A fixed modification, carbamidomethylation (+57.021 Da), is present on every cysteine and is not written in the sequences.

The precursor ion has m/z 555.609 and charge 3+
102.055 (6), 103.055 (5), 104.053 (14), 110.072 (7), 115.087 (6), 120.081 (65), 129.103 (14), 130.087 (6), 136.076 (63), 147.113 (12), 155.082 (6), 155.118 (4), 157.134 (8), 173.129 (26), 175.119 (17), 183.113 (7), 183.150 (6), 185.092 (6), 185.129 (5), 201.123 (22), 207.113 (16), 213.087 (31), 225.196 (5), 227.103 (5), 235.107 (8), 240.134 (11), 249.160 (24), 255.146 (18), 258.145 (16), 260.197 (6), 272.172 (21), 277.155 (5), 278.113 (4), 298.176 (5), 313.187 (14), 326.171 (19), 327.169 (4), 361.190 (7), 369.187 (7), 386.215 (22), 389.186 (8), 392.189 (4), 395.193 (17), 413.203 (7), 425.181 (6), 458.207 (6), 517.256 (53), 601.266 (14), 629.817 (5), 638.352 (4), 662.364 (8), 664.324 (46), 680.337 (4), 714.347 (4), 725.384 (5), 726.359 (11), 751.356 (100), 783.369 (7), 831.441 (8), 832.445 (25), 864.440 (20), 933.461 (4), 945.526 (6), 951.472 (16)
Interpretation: LSGMPDLSLSFMNPR
How sure: 0.99
Close rivals: -
Mods: none
Elemental formula: C72H117N19O22S2
Organism: Homo sapiens
Neutral mass: 1663.805 Da
Order not fixed by the main ion series: L1-S2, P5-D6
Peak labels: 104.053 -> imm(M), 120.081 -> imm(F), 173.129 -> a2, 175.119 -> y1, 183.113 -> b2-H2O, 185.092 -> int(PD-CO), 201.123 -> b2, 207.113 -> int(SF-CO), 213.087 -> int(PD), 235.107 -> int(SF), 240.134 -> b3-H2O, 255.146 -> y2-NH3, 258.145 -> b3, 272.172 -> y2, 326.171 -> int(PDL), 361.190 -> a4, 369.187 -> y3-NH3, 386.215 -> y3, 389.186 -> b4, 413.203 -> int(PDLS), 517.256 -> y4, 601.266 -> b6, 629.817 -> y11-H2O²⁺, 664.324 -> y5, 714.347 -> b7, 751.356 -> y6, 783.369 -> b8-H2O, 864.440 -> y7, 933.461 -> y8-H2O, 951.472 -> y8

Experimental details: Biological source: Homo sapiens. The sample: material: kidney tissue; method: LC-MS/MS, Q Exactive HF. Digested with trypsin. Frag. method: HCD.